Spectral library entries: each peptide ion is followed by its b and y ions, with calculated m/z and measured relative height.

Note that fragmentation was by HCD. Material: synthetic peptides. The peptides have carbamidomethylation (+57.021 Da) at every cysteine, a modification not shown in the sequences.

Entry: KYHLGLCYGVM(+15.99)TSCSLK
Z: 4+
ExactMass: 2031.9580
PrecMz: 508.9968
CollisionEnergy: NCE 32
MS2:
147.113, 292 (y1)
260.197, 119 (y2)
292.166, 24 (b2)
300.169, 19 (b5^2+)
347.229, 158 (y3)
356.711, 88 (b6^2+)
364.848, 25 (b9^3+)
421.691, 27 (y7^2+)
429.224, 192 (b3)
436.726, 582 (b7^2+)
507.260, 333 (y4)
518.258, 178 (b8^2+)
542.309, 41 (b4)
546.768, 999 (b9^2+)
594.292, 598 (y5)
596.303, 537 (b10^2+)
599.330, 99 (b5)
669.820, 37 (b11^2+)
695.339, 838 (y6)
712.414, 108 (b6)
746.336, 25 (y13^2+)
842.375, 270 (y7)
872.445, 103 (b7)
1092.530, 234 (b9)
1191.598, 27 (b10)
$$$$

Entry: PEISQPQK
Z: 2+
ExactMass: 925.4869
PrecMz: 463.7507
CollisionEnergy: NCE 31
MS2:
147.113, 550 (y1)
227.103, 999 (b2)
275.171, 62 (y2)
340.187, 180 (b3)
372.224, 979 (y3)
427.219, 65 (b4)
555.277, 213 (b5)
587.315, 475 (y5)
700.399, 923 (y6)
829.441, 588 (y7)
$$$$

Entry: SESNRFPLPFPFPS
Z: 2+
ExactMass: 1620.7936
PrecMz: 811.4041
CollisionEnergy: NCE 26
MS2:
203.103, 999 (y2)
217.082, 14 (b2)
350.171, 24 (y3)
409.693, 5 (b7^2+)
447.224, 315 (y4)
466.235, 12 (b8^2+)
514.762, 55 (b9^2+)
574.258, 38 (b5)
588.296, 107 (b10^2+)
594.292, 22 (y5)
636.822, 170 (b11^2+)
691.345, 207 (y6)
703.367, 6 (y12^2+)
710.356, 104 (b12^2+)
721.326, 83 (b6)
758.883, 21 (b13^2+)
804.429, 12 (y7)
818.379, 15 (b7)
901.482, 49 (y8)
931.463, 384 (b8)
1028.516, 34 (b9)
1048.550, 20 (y9)
1175.584, 652 (b10)
1204.651, 17 (y10)
1272.637, 12 (b11)
1318.694, 5 (y11)
1405.726, 14 (y12)
1419.706, 394 (b12)
$$$$

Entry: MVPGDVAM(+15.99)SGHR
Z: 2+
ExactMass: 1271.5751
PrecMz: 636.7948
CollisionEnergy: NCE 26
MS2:
175.119, 9 (y1)
231.116, 39 (b2)
312.178, 3 (y2)
456.231, 5 (y4)
473.214, 4 (y9^2+)
521.740, 999 (y10^2+)
571.275, 13 (y11^2+)
603.267, 9 (y5)
674.304, 26 (y6)
773.372, 14 (y7)
888.399, 8 (y8)
945.421, 15 (y9)
1042.474, 123 (y10)
$$$$

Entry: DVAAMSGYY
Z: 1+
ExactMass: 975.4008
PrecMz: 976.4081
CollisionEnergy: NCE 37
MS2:
182.081, 43 (y1)
215.103, 590 (b2)
286.140, 999 (b3)
345.145, 65 (y2)
357.177, 297 (b4)
488.217, 15 (b5)
489.198, 3 (y4)
575.249, 5 (b6)
$$$$

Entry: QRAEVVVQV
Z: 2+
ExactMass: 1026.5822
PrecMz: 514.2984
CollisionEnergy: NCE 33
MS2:
118.086, 106 (y1)
243.127, 5 (b4^2+)
246.145, 102 (y2)
285.167, 17 (b2)
292.661, 34 (b5^2+)
342.195, 44 (b6^2+)
345.213, 21 (y3)
356.204, 6 (b3)
391.730, 11 (b7^2+)
444.282, 8 (y4)
450.269, 19 (y8^2+)
485.247, 122 (b4)
584.315, 477 (b5)
683.383, 999 (b6)
782.452, 481 (b7)
910.510, 80 (b8)
$$$$

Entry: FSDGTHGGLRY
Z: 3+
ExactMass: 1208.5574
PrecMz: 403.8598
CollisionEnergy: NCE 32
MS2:
182.081, 53 (y1)
235.108, 37 (b2)
338.182, 31 (y2)
351.688, 701 (y6^2+)
430.722, 248 (y8^2+)
451.266, 22 (y3)
488.236, 156 (y9^2+)
508.288, 157 (y4)
531.752, 319 (y10^2+)
565.309, 999 (y5)
702.368, 347 (y6)
803.416, 31 (y7)
860.437, 72 (y8)
975.464, 8 (y9)
$$$$

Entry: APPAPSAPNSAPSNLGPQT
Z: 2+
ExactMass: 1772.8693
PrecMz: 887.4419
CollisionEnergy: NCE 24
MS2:
169.097, 89 (b2)
248.124, 42 (y2)
266.150, 158 (b3)
337.187, 415 (b4)
345.177, 981 (y3)
402.198, 623 (y4)
515.282, 173 (y5)
521.272, 137 (b6)
592.309, 538 (b7)
629.325, 51 (y6)
689.362, 19 (b8)
716.357, 40 (y7)
803.405, 64 (b9)
813.410, 968 (y8)
884.447, 92 (y9)
890.437, 162 (b10)
961.474, 999 (b11)
971.479, 41 (y10)
1058.526, 36 (b12)
1145.559, 66 (b13)
1182.575, 320 (y12)
1253.612, 49 (y13)
1259.601, 171 (b14)
1372.686, 565 (b15)
1429.707, 524 (b16)
1437.697, 186 (y15)
$$$$

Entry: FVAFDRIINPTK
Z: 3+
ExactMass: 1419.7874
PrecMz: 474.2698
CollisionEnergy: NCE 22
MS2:
247.144, 103 (b2)
318.181, 9 (b3)
345.213, 11 (y3)
421.266, 6 (y7^2+)
459.256, 5 (y4)
478.780, 11 (y8^2+)
538.798, 1 (b9^2+)
552.314, 58 (y9^2+)
572.340, 2 (y5)
587.833, 999 (y10^2+)
637.367, 108 (y11^2+)
685.424, 1 (y6)
849.462, 1 (b7)
1076.589, 1 (b9)
$$$$

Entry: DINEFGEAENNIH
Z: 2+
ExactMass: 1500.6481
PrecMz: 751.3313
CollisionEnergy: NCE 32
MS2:
156.077, 683 (y1)
229.118, 616 (b2)
269.161, 233 (y2)
343.161, 814 (b3)
383.204, 206 (y3)
472.204, 526 (b4)
497.247, 381 (y4)
515.733, 40 (y9^2+)
619.272, 78 (b5)
626.289, 268 (y5)
676.294, 30 (b6)
697.326, 508 (y6)
805.336, 20 (b7)
826.369, 159 (y7)
876.373, 36 (b8)
883.390, 999 (y8)
1005.416, 12 (b9)
1030.459, 582 (y9)
1159.501, 101 (y10)
1273.544, 63 (y11)
$$$$